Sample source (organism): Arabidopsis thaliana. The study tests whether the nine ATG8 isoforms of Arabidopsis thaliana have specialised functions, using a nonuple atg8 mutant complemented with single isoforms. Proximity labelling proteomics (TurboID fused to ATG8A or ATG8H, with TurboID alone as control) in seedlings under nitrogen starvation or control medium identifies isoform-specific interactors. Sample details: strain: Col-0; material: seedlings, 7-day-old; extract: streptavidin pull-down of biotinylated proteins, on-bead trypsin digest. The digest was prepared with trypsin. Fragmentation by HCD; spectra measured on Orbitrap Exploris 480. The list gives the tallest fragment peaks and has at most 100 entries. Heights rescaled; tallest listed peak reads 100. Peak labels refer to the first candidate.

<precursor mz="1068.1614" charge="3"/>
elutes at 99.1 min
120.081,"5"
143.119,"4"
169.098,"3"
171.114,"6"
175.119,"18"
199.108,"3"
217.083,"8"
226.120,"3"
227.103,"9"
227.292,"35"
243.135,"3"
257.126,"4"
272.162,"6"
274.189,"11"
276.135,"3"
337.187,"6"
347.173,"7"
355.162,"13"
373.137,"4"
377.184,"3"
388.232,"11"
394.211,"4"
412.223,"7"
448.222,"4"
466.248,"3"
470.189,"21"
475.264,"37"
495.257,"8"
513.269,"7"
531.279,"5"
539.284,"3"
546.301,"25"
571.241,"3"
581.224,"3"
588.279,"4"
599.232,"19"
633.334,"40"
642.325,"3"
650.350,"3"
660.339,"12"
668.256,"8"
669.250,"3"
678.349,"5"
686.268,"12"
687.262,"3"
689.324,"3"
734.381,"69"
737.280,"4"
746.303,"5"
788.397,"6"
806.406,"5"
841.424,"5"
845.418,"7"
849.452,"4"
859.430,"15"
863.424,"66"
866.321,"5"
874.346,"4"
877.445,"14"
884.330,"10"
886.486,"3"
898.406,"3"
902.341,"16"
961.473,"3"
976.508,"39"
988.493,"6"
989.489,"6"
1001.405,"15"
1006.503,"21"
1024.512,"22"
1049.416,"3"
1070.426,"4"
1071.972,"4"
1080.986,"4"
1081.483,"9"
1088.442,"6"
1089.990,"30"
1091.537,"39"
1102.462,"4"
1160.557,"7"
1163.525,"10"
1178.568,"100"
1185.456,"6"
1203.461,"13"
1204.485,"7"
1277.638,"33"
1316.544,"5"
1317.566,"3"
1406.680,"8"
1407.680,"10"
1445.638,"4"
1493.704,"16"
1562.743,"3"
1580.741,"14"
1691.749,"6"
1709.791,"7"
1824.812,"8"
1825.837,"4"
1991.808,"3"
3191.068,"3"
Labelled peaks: 175.119 -> y1 +R, 274.189 -> y2 +V, 388.232 -> y3 +N, 475.264 -> y4 +S, 546.301 -> y5 +A, 633.334 -> y6 +S, 734.381 -> y7 +T, 863.424 -> y8 +E, 976.508 -> y9 +L, 1091.537 -> y10 +D, 1178.568 -> y11 +S, 1277.638 -> y12 +V, 1406.680 -> y13 +E, 1580.741 -> y15 +SS, 1824.812 -> y17 +DE, 1089.990 -> y20 2+ +PEQ, 1163.525 -> y21 2+ +F, 171.114 -> b2 +GL, 272.162 -> b3 +T, 531.279 -> b6 +SAT, 678.349 -> b7 +F, 806.406 -> b8 +Q, 877.445 -> b9 +A, 1024.512 -> b10 +F, 1493.704 -> b14, 845.418 -> y8-H2O, 1160.557 -> y11-H2O, 1562.743 -> y15-H2O, 1080.986 -> y20-H2O 2+, 1081.483 -> y20-NH3 2+, 412.223 -> b5-H2O, 513.269 -> b6-H2O, 660.339 -> b7-H2O, 788.397 -> b8-H2O, 859.430 -> b9-H2O, 1006.503 -> b10-H2O, 1691.749 -> b16-H2O, 143.119 -> a2, 650.350 -> a7, 849.452 -> a9, 199.108 -> int PE-CO, 217.083 -> int ES, 227.103 -> int PE, 243.135 -> int LE, 276.135 -> int FQ, 347.173 -> int FQA, 355.162 -> int PEQ, 373.137 -> int EQD, 377.184 -> int TFQ, 448.222 -> int ATFQ, 470.189 -> int PEQD, 599.232 -> int PEQDE, 686.268 -> int PEQDES, 120.081 -> immonium F, 1407.680 -> y13 iso1
Suggested sequence: GLTSATFQAFPEQDESSEVSDLETSASNVR
P(correct): 99%
Modifications: none
Calculated mass: 3201.4586 Da
Bonds covered: 23 of 29
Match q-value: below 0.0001
Measured neutral mass: 3201.462 Da
Order taken from the database: G1-L2, S4-T6, P11-Q13